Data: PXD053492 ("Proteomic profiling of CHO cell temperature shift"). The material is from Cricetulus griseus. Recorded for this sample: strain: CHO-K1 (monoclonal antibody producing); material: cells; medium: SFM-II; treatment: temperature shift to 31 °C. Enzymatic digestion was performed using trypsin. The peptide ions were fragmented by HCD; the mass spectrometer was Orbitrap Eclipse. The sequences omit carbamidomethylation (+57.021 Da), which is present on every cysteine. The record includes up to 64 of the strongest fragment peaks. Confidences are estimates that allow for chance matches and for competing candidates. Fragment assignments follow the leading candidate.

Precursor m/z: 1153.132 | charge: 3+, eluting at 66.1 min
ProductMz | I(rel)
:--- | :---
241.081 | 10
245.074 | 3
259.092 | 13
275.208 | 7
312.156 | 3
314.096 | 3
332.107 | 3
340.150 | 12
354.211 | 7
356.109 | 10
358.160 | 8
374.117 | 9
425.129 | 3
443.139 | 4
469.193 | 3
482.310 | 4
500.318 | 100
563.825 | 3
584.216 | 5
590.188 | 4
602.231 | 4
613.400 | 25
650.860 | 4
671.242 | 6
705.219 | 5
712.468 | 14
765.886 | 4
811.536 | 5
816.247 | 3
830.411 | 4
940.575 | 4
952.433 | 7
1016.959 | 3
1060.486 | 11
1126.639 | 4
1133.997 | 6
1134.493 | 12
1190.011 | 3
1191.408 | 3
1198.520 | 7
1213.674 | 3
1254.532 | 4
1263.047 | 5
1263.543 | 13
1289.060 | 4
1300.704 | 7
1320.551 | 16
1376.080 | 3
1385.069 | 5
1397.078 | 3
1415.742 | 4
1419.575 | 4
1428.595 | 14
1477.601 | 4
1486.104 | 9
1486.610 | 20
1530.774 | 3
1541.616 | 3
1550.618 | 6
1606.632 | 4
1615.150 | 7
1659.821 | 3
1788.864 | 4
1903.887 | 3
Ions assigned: 241.081: int EE-H2O; 245.074: int ED; 259.092: int EE; 275.208: y2; 314.096: int EDS-H2O; 332.107: int EDS; 340.150: b3-H2O; 354.211: int PQK; 356.109: int EED-H2O; 358.160: b3; 374.117: int EED; 469.193: b4-H2O; 482.310: y4-H2O; 500.318: y4; 563.825: y10^2; 584.216: b5-H2O; 602.231: b5; 613.400: y5; 650.860: y12^2; 671.242: b6-H2O; 712.468: y6; 765.886: y14^2; 811.536: y7; 830.411: y15^2; 940.575: y8; 952.433: y17^2; 1016.959: y18^2; 1060.486: y19^2; 1126.639: y10; 1133.997: y20^2; 1134.493: y20^2+i; 1190.011: y21-NH3^2; 1191.408: b10; 1198.520: y21^2; 1213.674: y11; 1254.532: y22-NH3^2; 1263.047: y22^2; 1263.543: y22^2+i; 1300.704: y12; 1320.551: y23^2; 1376.080: y24-H2O^2; 1385.069: y24^2; 1415.742: y13; 1419.575: y25-H2O^2; 1428.595: y25^2; 1477.601: y26-NH3^2; 1486.104: y26^2; 1486.610: y26^2+i; 1530.774: y14; 1541.616: y27-H2O^2; 1550.618: y27^2; 1606.632: y28-NH3^2; 1615.150: y28^2; 1659.821: y15; 1788.864: y16; 1903.887: y17
Leading candidate: EVEEDSEDEEM[Oxidation]SEDEEDDSSGEEVVIPQKK - 0.99
Theoretical neutral mass: 3456.3894 Da; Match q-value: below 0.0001; Order not shown by the fragments: E1-V2, G21-E22, P27-Q28